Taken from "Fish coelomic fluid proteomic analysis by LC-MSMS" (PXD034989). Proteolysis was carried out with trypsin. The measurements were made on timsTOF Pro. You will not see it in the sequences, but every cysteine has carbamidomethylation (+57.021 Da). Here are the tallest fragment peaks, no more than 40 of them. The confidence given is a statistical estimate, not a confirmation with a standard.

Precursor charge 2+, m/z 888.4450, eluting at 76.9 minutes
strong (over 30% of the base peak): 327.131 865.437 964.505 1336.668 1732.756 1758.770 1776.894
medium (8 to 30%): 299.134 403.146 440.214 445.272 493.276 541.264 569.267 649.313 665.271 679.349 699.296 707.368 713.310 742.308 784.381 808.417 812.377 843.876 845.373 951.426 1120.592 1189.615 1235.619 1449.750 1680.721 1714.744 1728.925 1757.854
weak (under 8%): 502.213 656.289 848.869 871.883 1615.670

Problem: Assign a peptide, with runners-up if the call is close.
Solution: YYITDGVVGTFDQGLK
How sure: 0.99
Other candidates: none close

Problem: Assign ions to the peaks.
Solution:
* 865.437 = y8
* 964.505 = y9
* 327.131 = b2
* 1336.668 = y13
* 1120.592 = y11
* 812.377 = b7
* 299.134 = a2
* 707.368 = y6
* 1235.619 = y12
* 1449.750 = y14
* 541.264 = b4
* 784.381 = a7
* 713.310 = b6
* 440.214 = b3
* 808.417 = y7
* 445.272 = y4
* 656.289 = b5

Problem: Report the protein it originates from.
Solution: C-type lectin domain-containing protein (A0A8C2CTA8, Cyprinus carpio), residues 139 to 154; number of other genes with the same peptide: 2.